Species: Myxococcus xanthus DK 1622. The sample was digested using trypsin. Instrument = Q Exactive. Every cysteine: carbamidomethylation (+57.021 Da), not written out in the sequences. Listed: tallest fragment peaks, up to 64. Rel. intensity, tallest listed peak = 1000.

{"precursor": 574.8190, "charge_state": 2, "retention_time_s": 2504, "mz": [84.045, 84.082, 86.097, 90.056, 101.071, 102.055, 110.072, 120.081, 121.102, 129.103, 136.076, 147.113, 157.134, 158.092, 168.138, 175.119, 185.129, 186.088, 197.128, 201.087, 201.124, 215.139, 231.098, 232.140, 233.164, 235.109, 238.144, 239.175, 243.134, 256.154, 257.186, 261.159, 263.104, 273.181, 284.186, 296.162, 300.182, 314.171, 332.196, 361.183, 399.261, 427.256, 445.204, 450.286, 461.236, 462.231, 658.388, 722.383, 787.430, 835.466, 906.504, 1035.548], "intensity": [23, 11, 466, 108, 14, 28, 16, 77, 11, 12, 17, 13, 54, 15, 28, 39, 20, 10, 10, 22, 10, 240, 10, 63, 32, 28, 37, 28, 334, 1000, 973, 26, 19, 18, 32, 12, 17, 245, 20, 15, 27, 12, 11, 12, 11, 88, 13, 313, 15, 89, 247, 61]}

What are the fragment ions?
175.119 -> y(1) | 232.140 -> y(2) | 361.183 -> y(3) | 462.231 -> y(4) | 722.383 -> y(6) | 835.466 -> y(7) | 906.504 -> y(8) | 1035.548 -> y(9) | 243.134 -> b(2) | 314.171 -> b(3) | 427.256 -> b(4) | 158.092 -> y(1)-NH3 | 445.204 -> y(4)-NH3 | 296.162 -> b(3)-H2O | 215.139 -> a(2) | 399.261 -> a(4) | 157.134 -> int. AI-CO | 185.129 -> int. AI | 201.087 -> int. EA | 231.098 -> int. TE | 233.164 -> int. IF-CO | 261.159 -> int. IF | 332.196 -> int. AIF | 84.045 -> Imm-E-H2O | 86.097 -> Imm-L/I | 102.055 -> Imm-E | 120.081 -> Imm-F

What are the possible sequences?
IEAIFITEGR
Match confidence: 99%
Close rivals: n/a

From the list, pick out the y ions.
y1, y2, y3, y4, y6, y7, y8 and y9.

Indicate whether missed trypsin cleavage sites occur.
Missed cleavages: none.